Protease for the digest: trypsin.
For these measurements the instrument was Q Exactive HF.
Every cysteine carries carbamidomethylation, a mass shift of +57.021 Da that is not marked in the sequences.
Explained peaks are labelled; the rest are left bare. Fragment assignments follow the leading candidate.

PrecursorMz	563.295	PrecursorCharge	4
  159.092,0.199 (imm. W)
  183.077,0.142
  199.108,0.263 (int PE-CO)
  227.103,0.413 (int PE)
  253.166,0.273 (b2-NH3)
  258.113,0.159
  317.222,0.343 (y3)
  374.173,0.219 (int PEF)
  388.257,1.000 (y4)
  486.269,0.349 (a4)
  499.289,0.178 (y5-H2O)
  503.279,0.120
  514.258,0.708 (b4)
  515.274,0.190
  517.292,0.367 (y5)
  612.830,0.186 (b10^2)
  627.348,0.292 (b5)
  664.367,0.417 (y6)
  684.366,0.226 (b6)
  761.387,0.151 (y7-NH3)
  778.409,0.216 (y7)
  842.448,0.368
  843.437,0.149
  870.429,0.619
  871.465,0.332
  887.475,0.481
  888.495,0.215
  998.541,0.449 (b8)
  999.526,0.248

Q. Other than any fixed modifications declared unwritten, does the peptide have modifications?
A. Modifications to report: none.

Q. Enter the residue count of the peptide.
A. Residue count: 19.

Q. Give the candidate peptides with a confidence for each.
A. LRDELGWKPEFTNFEAGLK
How sure: very high, 99%

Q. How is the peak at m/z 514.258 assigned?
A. The peak at m/z 514.258 is the ion b4, which here means the first 4 residues (LRDE), charge 1+.

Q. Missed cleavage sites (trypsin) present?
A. 1, namely after R2.

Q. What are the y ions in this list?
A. y3, y4, y5, y6 and y7.

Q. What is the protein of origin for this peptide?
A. dTDP-glucose 4,6-dehydratase (cps2N, Q04MA3, Streptococcus pneumoniae), residues 298 to 316.